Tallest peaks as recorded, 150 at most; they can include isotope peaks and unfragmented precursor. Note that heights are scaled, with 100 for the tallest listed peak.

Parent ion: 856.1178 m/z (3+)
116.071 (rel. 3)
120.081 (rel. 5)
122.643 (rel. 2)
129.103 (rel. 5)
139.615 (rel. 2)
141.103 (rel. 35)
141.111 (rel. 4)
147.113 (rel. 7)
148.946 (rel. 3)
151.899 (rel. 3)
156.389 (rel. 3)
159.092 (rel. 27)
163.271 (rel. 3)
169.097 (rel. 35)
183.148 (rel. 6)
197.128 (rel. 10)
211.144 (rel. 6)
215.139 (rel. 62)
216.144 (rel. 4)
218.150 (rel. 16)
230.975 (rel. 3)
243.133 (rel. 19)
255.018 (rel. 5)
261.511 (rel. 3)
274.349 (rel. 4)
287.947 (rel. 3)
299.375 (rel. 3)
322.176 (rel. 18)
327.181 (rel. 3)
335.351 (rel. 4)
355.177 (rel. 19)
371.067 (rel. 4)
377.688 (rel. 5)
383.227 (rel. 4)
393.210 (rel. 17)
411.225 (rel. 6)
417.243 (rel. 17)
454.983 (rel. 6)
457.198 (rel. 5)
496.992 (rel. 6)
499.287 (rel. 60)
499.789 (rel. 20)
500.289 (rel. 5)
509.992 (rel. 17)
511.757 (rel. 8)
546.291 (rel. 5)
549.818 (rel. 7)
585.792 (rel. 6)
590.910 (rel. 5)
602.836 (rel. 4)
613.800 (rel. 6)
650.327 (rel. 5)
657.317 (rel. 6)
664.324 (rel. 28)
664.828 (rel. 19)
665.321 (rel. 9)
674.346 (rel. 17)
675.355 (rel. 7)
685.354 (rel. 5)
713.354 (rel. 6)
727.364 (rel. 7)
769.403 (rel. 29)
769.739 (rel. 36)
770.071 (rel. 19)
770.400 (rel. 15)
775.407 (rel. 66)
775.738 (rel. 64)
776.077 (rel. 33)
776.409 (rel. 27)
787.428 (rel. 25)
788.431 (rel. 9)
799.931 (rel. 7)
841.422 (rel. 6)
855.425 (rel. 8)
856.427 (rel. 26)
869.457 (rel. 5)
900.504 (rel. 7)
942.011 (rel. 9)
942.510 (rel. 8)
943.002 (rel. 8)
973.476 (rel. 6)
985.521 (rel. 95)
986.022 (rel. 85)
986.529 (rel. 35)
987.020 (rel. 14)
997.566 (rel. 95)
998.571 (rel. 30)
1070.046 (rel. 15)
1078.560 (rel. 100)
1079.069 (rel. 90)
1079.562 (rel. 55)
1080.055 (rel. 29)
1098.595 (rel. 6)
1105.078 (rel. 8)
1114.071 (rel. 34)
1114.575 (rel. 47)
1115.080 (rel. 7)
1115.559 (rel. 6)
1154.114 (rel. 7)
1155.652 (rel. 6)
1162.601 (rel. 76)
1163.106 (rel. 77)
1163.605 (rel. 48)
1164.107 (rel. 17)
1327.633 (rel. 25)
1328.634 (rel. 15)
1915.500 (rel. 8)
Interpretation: ELPAWSERPPTFGTPLLQEAQAK
Conf.: firm, 99%
Modifications: none
Monoisotopic mass: 2565.3227 Da
Bond coverage: 15 of 22
Source protein: 5'-nucleotidase domain-containing protein 3 (NT5DC3, Q86UY8)
Residues: 526-548
Residues whose order the peaks leave open: E1-L2, E7-F12, A20-Q21
Fragment matches:
  120.081 immonium F
  129.103 y1-H2O+
  141.103 PA-CO internal
  147.113 y1+
  159.092 immonium W
  169.097 PA internal
  183.148 LP-CO internal
  211.144 LP internal
  215.139 a2+
  216.144 a2+ isotope
  218.150 y2+
  243.133 b2+
  322.176 b3-H2O+
  355.177 PAW internal
  383.227 a4+
  393.210 b4-H2O+
  411.225 b4+
  417.243 y4+
  499.287 y9++
  499.789 y9++ isotope
  500.289 y9++ 2nd isotope
  546.291 y5+
  549.818 y10++
  657.317 y6-NH3+
  674.346 y6+
  675.355 y6+ isotope
  775.407 y21+++
  775.738 y21+++ isotope
  776.077 y21+++ 2nd isotope
  776.409 y21+++ 3rd isotope
  787.428 y7+
  788.431 y7+ isotope
  900.504 y8+
  942.011 y17++
  942.510 y17++ isotope
  985.521 y18++
  986.022 y18++ isotope
  986.529 y18++ 2nd isotope
  997.566 y9+
  998.571 y9+ isotope
  1070.046 y19-NH3++
  1078.560 y19++
  1079.069 y19++ isotope
  1079.562 y19++ 2nd isotope
  1080.055 y19++ 3rd isotope
  1105.078 y20-H2O++
  1114.071 y20++
  1114.575 y20++ isotope
  1115.080 y20++ 2nd isotope
  1155.652 y11+
  1162.601 y21++
  1163.106 y21++ isotope
  1163.605 y21++ 2nd isotope
  1164.107 y21++ 3rd isotope

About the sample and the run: Derived from Homo sapiens. Fragmentation type: HCD.